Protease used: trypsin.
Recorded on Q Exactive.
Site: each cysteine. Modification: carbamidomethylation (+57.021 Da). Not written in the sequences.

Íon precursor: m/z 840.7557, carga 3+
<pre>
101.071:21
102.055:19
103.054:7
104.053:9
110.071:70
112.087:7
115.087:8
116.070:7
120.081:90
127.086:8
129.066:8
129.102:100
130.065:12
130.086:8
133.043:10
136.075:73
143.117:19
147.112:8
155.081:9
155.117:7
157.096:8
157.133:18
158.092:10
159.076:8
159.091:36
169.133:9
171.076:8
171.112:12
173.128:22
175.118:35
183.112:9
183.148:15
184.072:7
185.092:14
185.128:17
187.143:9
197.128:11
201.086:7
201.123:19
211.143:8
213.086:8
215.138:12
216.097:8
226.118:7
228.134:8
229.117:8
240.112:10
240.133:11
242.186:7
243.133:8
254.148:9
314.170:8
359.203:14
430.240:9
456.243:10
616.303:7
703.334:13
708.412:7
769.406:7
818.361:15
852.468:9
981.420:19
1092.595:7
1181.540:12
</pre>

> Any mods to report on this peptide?
The answer is no.

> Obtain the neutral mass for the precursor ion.
A neutral mass of 2519.245 Da follows from (m/z − 1.00728) × 3.

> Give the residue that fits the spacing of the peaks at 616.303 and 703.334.
A difference of 87.031 is observed; it matches serine (S), residue mass 87.032.

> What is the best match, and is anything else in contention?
{"ALEAAIEAISQEISLYDSGEAPSR": "near certain"}

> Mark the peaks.
101.071	Q immonium
102.055	E immonium
112.087	R-NH3 immonium
136.075	Y immonium
157.133	a_2
158.092	y_1-NH3
175.118	y_1
185.128	b_2
314.170	b_3
359.203	y_3
430.240	y_4
456.243	b_5
616.303	y_6
703.334	y_7
769.406	b_8
818.361	y_8
981.420	y_9
1181.540	y_11